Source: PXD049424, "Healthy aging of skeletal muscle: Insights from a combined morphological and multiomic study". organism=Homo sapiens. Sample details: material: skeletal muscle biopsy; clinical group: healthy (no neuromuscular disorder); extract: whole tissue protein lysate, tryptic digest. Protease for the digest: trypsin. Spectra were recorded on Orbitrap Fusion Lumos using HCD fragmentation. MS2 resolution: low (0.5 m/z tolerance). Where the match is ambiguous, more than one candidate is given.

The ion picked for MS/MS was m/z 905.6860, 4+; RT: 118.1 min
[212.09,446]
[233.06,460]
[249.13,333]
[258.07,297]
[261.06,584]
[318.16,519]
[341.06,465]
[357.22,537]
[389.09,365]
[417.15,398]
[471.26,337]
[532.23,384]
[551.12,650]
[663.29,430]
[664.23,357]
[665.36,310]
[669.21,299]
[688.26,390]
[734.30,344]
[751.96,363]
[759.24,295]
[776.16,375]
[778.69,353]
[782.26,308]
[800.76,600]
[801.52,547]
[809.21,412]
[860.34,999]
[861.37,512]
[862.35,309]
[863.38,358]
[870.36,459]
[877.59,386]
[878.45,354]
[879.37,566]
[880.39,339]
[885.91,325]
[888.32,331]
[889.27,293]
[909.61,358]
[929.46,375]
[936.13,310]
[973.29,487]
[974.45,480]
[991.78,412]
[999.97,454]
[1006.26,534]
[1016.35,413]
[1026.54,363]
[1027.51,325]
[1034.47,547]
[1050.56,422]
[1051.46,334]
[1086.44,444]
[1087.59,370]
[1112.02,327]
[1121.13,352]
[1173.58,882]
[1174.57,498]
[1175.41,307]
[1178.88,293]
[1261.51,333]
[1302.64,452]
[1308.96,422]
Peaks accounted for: 551.12 (y4); 688.26 (y5); 759.24 (y6); 860.34 (y7); 973.29 (y8); 1086.44 (y9); 1173.58 (y10); 1112.02 (y19²⁺); 261.06 (b2); 318.16 (b3); 389.09 (b4); 233.06 (a2); 861.37 (y7 iso1); 1087.59 (y9 iso1); 1174.57 (y10 iso1)
Match: MEGAMEDLQDMFIVHSIEEIQSLITAHEQFK, 0.99
Modified residues: none
Mass error: +2.9 ppm
Share of listed intensity explained: 29%
Backbone bonds with an ion: 11 of 30
Species: Homo sapiens
Peptide ends: one end was not made by the enzyme